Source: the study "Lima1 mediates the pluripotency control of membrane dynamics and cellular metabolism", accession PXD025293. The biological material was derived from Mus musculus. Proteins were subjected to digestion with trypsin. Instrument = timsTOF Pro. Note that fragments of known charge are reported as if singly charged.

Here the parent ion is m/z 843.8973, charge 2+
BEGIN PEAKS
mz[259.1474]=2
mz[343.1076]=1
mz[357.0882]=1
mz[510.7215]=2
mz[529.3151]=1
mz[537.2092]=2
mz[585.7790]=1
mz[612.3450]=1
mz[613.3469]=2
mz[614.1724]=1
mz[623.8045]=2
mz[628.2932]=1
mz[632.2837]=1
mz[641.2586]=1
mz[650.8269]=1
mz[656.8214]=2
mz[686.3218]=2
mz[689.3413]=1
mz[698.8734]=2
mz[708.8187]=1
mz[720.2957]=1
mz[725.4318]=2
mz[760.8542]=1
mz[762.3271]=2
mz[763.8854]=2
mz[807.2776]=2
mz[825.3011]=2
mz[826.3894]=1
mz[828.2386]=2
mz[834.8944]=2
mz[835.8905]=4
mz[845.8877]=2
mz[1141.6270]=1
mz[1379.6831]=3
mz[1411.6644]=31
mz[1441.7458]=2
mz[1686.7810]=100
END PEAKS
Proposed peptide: C[Carbamidomethyl]FTQQC[Carbamidomethyl]HLSIHQK (very likely, 90%)
Modified residues: carbamidomethylation on C1 and carbamidomethylation on C6
Error: +2.0 ppm
Bonds covered: 6 of 12
Precursor neutral mass: 1685.780 Da
Identified fragments:
b4	537.2092
y5	612.3450
y6	725.4318
b12-NH3++	762.3271
y12++	763.8854
b6	825.3011
p-H2O++	834.8944
y11	1379.6831
p	1686.7810